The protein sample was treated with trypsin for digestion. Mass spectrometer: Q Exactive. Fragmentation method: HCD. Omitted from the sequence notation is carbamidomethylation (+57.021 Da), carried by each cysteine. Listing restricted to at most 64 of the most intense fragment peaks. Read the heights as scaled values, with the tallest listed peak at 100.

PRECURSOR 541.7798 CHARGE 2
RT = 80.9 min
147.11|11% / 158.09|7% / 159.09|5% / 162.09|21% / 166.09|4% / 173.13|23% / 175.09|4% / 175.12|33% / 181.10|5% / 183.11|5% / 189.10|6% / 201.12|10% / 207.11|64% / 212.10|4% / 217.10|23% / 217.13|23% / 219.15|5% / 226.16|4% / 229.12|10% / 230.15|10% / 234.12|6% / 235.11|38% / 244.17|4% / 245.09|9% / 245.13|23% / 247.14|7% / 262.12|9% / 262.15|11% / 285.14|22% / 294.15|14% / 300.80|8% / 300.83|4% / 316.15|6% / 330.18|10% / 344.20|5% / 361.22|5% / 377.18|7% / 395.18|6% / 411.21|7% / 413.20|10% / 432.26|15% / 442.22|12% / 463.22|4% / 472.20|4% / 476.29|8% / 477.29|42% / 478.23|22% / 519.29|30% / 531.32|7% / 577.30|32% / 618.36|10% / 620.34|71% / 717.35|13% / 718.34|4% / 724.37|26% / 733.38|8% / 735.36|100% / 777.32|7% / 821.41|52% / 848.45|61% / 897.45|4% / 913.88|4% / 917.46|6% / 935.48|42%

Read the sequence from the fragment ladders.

Neutral mass 1081.545 Da (precursor m/z 541.7798, 2+).

y ladder, read from the C-terminal end, beginning with water plus a proton (19.018):
y1 175.12: +156.10 = R
y2 262.15: +87.03 = S
y4 432.26: +170.11 = a mass that would fit A + V, or G + L/I
y5 519.29: +87.03 = S
y6 620.34: +101.05 = T
y7 735.36: +115.02 = D
y8 848.45: +113.09 = L/I
y9 935.48: +87.03 = S
How far from the last y ion to MH+? 147.07 = F

b ions: N-terminus first, starting mass one proton (1.007):
b2 235.11: +234.10 = a mass that would fit A + Y, or F + S, or H + P
b4 463.22: +228.11 = a mass that would fit D + L/I, or E + V, or M + P

The steps fix FSLDTS<gap 170.11>SR, where a mass stands for residues that they leave open. L stands for leucine or isoleucine, which have the same mass.

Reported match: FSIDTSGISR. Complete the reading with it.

170.11 Da is GI, whose residues add up to 170.106.
Total: 1081.540 Da calculated, 1081.545 Da from the precursor.

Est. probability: 99%
Fragment annotation: 735.36 = y_7 | 620.34 = y_6 | 207.11 = a_2 | 848.45 = y_8 | 935.48 = y_9 | 235.11 = b_2 | 175.12 = y_1 | 519.29 = y_5 | 217.10 = b_2-H2O | 173.13 = internal SI-CO | 432.26 = y_4 | 717.35 = y_7-H2O | 262.15 = y_2 | 201.12 = internal SI | 229.12 = internal ID | 330.18 = b_3-H2O | 158.09 = y_1-NH3 | 917.46 = y_9-H2O | 183.11 = internal SI-H2O | 463.22 = b_4
Likely interfering peptide: FNPFVTSDR, charge 2, m/z 541.77; its peaks: 262.12 = b_2 | 377.18 = y_3 | 478.23 = y_4 | 577.30 = y_5 | 724.37 = y_6 | 821.41 = y_7